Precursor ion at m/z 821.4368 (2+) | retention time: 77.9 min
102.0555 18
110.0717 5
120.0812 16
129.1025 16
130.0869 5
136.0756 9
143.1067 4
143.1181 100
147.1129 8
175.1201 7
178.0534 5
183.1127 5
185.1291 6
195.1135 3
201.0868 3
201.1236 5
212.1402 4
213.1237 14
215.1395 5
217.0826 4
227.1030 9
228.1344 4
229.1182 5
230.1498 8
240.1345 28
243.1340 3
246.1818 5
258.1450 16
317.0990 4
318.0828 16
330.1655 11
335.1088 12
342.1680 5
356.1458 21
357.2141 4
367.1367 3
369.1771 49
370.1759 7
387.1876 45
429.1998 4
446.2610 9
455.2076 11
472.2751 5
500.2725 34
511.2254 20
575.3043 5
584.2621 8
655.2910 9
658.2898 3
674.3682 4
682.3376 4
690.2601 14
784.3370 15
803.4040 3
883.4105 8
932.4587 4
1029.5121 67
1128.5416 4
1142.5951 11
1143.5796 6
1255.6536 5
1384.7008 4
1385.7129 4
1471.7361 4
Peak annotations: {"y1 +K": 147.11, "y2 +V": 246.18, "y4 +AE": 446.26, "y5 +E": 575.30, "y6 +V": 674.37, "y8 +EE": 932.46, "y9 +P": 1029.51, "y10 +L": 1142.60, "b2 +[Carbamidomethyl]-LS": 258.15, "b3 +E": 387.19, "b4 +L": 500.27, "y1-18": 129.10, "y1-17": 130.09, "y3-18": 357.21, "b2-18": 240.13, "b3-18": 369.18, "a1": 143.12, "a2": 230.15, "a4": 472.28, "int(EA)": 201.09, "int(EV-28)": 201.12, "int(EL-28)": 215.14, "int(SE)": 217.08, "int(PE)": 227.10, "int(EV)": 229.12, "int(EL)": 243.13, "int(SEL)": 330.17, "int(PEE)": 356.15, "int(EVEA)": 429.20, "int(PEEVEA)": 655.29, "immonium E": 102.06}
Matches:
1) [Carbamidomethyl]-LSELLPEEVEAEVK [likely, 75%]
2) something unlisted [long shot, 25%]
Observed mass: 1640.859 Da

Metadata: Organisms in this study: Escherichia coli and Homo sapiens. The sample: strain: HEK-293; material: cells; method: Q Exactive, data-dependent HCD, unlabeled. Protease used: trypsin. Spectra were acquired by HCD fragmentation.